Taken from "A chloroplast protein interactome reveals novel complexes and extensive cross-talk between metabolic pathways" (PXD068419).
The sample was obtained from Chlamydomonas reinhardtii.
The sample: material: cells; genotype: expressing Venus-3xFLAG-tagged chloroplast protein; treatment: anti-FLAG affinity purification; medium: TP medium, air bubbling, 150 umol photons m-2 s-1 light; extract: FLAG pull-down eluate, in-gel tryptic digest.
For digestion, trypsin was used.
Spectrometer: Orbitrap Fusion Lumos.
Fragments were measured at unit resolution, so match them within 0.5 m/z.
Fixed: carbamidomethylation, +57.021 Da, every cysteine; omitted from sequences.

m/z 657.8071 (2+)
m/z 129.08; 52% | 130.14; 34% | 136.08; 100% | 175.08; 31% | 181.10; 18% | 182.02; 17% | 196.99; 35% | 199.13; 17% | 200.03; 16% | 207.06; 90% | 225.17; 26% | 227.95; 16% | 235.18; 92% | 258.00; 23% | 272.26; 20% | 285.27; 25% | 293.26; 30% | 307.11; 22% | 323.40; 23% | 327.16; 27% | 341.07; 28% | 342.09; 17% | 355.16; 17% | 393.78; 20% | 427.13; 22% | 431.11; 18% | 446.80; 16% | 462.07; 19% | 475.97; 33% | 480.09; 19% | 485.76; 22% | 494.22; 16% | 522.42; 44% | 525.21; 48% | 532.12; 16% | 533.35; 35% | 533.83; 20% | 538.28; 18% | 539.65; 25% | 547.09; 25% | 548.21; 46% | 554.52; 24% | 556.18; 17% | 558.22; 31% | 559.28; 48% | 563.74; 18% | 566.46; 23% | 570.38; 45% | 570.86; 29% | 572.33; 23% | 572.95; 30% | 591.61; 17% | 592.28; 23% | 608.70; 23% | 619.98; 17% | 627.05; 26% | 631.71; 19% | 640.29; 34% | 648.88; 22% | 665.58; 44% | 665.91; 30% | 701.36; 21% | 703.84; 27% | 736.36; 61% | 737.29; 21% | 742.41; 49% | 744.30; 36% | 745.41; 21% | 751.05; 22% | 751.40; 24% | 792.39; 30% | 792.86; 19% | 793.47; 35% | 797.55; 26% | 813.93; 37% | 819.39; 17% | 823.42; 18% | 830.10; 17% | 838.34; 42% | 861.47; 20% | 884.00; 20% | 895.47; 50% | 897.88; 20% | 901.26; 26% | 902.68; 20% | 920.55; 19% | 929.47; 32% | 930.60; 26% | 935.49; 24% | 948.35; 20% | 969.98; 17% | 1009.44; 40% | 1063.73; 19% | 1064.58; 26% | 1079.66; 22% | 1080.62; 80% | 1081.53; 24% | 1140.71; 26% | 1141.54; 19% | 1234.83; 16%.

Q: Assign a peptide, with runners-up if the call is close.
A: AYANGSNDYLAR
Confidence: very high

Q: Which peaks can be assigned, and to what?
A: 136.08 imm Y, 175.08 y1, 207.06 a2, 235.18 b2, 522.42 y4, 648.88 precursor-H2O^2+, 751.40 y6, 793.47 b8, 838.34 y7, 895.47 y8, 1009.44 y9, 1080.62 y10, 1081.53 y10 isotope, 1140.71 b11, 1141.54 b11 isotope

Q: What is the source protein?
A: alcohol dehydrogenase (adhE, Q1RS84), residues 763 to 774; it is shared, with other genes numbering 1.

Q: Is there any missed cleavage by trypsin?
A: No site was missed.

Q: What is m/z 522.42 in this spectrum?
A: m/z 522.42 is assigned as y4, that is, the last 4 residues (YLAR), charge 1+.